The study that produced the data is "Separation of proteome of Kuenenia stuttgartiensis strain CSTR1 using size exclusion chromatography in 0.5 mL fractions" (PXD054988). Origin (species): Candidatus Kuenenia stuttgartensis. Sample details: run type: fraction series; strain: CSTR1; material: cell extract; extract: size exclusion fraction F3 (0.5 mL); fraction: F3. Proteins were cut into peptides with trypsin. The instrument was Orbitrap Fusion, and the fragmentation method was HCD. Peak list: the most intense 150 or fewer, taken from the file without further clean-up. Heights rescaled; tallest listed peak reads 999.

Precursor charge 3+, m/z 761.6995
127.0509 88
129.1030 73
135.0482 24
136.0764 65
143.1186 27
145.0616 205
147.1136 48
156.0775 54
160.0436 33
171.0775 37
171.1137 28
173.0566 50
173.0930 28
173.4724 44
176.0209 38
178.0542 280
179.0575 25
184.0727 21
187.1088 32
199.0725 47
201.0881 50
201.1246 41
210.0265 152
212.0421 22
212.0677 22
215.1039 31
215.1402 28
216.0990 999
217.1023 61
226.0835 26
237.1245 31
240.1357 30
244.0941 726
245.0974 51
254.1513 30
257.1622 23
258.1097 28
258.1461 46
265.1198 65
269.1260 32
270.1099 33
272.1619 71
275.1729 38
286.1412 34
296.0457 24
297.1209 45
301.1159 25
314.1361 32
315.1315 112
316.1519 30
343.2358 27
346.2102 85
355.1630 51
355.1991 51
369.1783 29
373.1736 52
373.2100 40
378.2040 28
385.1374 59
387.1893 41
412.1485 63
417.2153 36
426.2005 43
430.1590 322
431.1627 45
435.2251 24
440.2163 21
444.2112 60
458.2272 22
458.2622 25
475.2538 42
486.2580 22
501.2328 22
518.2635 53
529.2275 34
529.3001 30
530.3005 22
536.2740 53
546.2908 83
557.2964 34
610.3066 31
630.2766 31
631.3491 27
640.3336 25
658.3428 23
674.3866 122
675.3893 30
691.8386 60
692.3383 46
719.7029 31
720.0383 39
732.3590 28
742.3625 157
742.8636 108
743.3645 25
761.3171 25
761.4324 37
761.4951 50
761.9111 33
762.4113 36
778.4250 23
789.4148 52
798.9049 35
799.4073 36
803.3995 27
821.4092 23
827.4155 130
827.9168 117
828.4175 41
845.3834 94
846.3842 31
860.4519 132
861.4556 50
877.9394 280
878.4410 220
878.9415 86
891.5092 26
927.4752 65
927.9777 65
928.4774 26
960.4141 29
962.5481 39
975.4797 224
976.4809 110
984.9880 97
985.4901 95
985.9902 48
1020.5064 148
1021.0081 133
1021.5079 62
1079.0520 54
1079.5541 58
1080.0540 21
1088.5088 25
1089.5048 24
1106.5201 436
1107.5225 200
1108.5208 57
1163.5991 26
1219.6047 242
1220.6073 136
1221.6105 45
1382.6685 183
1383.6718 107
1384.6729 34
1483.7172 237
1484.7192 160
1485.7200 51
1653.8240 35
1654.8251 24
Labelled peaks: y(1) 147.1136 | y(2) 275.1729 | y(3) 346.2102 | y(4) 475.2538 | y(5) 546.2908 | y(6) 674.3866 | y(7) 789.4148 | y(8) 860.4519 | y(9) 975.4797 | y(10) 1106.5201 | y(11) 1219.6047 | y(11)^2+ 610.3066 | y(12) 1382.6685 | y(12)^2+ 691.8386 | y(13) 1483.7172 | y(13)^2+ 742.3625 | y(14)^2+ 798.9049 | y(15) 1653.8240 | y(15)^2+ 827.4155 | y(16)^2+ 877.9394 | y(17)^2+ 927.4752 | y(18)^2+ 984.9880 | y(19)^2+ 1020.5064 | b(1) 173.0566 | b(2) 244.0941 | b(3) 315.1315 | b(4) 430.1590 | b(5) 529.2275 | b(6) 630.2766 | y(1)-H2O 129.1030 | y(2)-H2O 257.1622 | y(2)-NH3 258.1461 | y(4)-NH3 458.2272 | y(10)-H2O 1088.5088 | b(2)-H2O 226.0835 | b(3)-H2O 297.1209 | b(4)-H2O 412.1485 | a(1) 145.0616 | a(2) 216.0990 | a(5) 501.2328 | GI-CO internal 143.1186 | GI internal 171.1137 | AE-CO internal 173.0930 | DV-CO internal 187.1088 | AE internal 201.0881 | VT internal 201.1246 | DV internal 215.1039 | IT internal 215.1402 | TY-CO internal 237.1245 | TGI-H2O internal 254.1513 | AAD internal 258.1097 | TY internal 265.1198 | TGI internal 272.1619 | ADV internal 286.1412 | DVT internal 316.1519 | DVTG internal 373.1736 | TGIT internal 373.2100 | ITY internal 378.2040 | ADVT internal 387.1893 | GITY internal 435.2251 | DKAE internal 444.2112 | immonium Y 136.0764 | a(2) 13C 217.1023 | b(2) 13C 245.0974 | b(4) 13C 431.1627 | y(6) 13C 675.3893 | y(12)^2+ 13C 692.3383 | y(13)^2+ 13C 742.8636 | y(13)^2+ 13C2 743.3645 | y(14)^2+ 13C 799.4073 | y(15)^2+ 13C 827.9168 | y(15)^2+ 13C2 828.4175 | y(8) 13C 861.4556 | y(16)^2+ 13C 878.4410 | y(16)^2+ 13C2 878.9415 | y(17)^2+ 13C 927.9777 | y(17)^2+ 13C2 928.4774 | y(9) 13C 976.4809 | y(18)^2+ 13C 985.4901 | y(18)^2+ 13C2 985.9902 | y(19)^2+ 13C 1021.0081 | y(19)^2+ 13C2 1021.5079 | y(10)-H2O 13C 1089.5048 | y(10) 13C 1107.5225 | y(10) 13C2 1108.5208 | y(11) 13C 1220.6073 | y(11) 13C2 1221.6105 | y(12) 13C 1383.6718 | y(12) 13C2 1384.6729 | y(13) 13C 1484.7192 | y(13) 13C2 1485.7200 | y(15) 13C 1654.8251
Matches:
* [Carbamidomethyl]-DAADVTGITYIMDADKAEAQK - leaning
* D[Carbamidomethyl]AADVTGITYIMDADKAEAQK - doubtful
The doubt is over which residue is modified.
Source protein: Glutamate synthase (NADPH) large chain (KsCSTR_24380, Q1Q3W5)
Protein's organism: Kuenenia stuttgartiensis
Observed mass: 2282.077 Da